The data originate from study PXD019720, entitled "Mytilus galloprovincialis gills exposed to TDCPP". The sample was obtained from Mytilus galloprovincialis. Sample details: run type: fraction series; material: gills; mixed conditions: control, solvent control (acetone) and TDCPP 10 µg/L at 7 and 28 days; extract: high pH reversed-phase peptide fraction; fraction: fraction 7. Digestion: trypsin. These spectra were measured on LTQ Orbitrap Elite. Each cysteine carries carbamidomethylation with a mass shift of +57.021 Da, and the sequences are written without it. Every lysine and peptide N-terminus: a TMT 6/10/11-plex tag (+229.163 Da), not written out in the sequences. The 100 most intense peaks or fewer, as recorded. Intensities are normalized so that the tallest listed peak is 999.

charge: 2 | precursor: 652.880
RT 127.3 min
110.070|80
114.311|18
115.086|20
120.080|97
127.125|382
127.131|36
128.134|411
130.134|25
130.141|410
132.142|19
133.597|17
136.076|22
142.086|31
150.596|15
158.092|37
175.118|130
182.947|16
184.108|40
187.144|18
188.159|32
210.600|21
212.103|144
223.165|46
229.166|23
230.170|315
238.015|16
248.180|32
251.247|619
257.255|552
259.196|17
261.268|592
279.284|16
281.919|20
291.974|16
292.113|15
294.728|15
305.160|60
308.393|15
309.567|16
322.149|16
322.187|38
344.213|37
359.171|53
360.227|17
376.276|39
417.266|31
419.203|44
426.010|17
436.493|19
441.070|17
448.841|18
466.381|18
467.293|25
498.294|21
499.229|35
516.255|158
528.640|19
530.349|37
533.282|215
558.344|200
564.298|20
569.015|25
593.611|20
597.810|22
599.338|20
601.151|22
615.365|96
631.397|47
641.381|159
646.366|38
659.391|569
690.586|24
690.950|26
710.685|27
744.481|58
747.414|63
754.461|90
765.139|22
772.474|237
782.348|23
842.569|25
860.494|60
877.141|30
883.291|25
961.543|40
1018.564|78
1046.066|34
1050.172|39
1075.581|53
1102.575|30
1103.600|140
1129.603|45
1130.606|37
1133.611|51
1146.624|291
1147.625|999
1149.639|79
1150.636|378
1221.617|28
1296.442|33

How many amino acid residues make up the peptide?
Number of residues: 10.

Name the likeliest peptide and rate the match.
GGTLTIPNFR
Estimated confidence: very high
Other candidates: -

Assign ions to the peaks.
659.39 b5, 128.13 reporter, 130.14 reporter, 127.13 reporter, 230.17 tag ion, 772.47 b6, 533.28 y4, 558.34 b4, 641.38 b5-H2O, 516.26 y4-NH3, 175.12 y1, 120.08 immonium F, 754.46 b6-H2O, 1018.56 y9, 747.41 y6, 860.49 y7, 305.16 y2-NH3, 744.48 a6, 359.17 int PNF, 631.40 a5, 419.20 y3-NH3, 961.54 y8, 646.37 y5, 322.19 y2, 530.35 a4, 344.21 b2, 158.09 y1-NH3, 127.13 reporter, 417.27 a3, 130.13 reporter, 259.20 a1

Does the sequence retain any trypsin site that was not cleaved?
No site was missed.

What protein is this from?
Heparan sulfate proteoglycan 2 (Perlecan) (MGAL_10B066868, A0A8B6E7A6), residues 583 to 592.